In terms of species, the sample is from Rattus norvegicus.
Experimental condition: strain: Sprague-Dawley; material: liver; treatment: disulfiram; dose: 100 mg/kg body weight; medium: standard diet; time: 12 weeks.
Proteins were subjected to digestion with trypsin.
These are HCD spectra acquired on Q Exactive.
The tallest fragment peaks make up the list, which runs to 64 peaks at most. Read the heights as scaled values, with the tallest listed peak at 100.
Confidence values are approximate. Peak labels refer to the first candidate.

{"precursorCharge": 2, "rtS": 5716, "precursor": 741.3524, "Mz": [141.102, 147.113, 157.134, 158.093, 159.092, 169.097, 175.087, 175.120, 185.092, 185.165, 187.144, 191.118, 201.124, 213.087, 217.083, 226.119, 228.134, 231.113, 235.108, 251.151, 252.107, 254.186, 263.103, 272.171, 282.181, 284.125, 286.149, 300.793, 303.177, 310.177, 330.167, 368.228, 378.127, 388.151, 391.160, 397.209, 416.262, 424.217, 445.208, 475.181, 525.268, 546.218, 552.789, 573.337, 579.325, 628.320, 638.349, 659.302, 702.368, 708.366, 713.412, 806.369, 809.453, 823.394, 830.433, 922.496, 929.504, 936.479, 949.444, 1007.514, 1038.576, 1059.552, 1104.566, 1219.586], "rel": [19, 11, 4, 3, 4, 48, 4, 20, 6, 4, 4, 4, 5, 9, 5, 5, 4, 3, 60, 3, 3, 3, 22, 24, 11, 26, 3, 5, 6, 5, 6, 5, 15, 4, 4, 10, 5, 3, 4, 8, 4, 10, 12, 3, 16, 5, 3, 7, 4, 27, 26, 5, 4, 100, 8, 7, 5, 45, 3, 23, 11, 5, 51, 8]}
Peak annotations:
175.120 → y1 +R
303.177 → y2 +Q
416.262 → y3 +I
579.325 → y4 +Y
708.366 → y5 +E
823.394 → y6 +N[Deamidated]
936.479 → y7 +I
1007.514 → y8 +A
1104.566 → y9 +P
552.789 → y9 2+
1219.586 → y10 +D
263.103 → b2 +DF
378.127 → b3 +D
475.181 → b4 +P
546.218 → b5 +A
659.302 → b6 +I
158.093 → y1-NH3
286.149 → y2-NH3
806.369 → y6-NH3
235.108 → a2
141.102 → int PA-CO
169.097 → int PA
185.092 → int DP-CO
213.087 → int DP
282.181 → int PAI
284.125 → int DPA
397.209 → int DPAI
Call: DFDPAIN[Deamidated]EYIQR
ID confidence: high, 99%
Not ruled out: none in contention
Calculated monoisotopic mass: 1480.6834 Da
Precursor error: +4.6 ppm
Matched intensity: 73%
From protein: Fructose-1,6-bisphosphatase 1 (Fbp1, P19112)
Residues: 219-230
Neutral mass: 1480.690 Da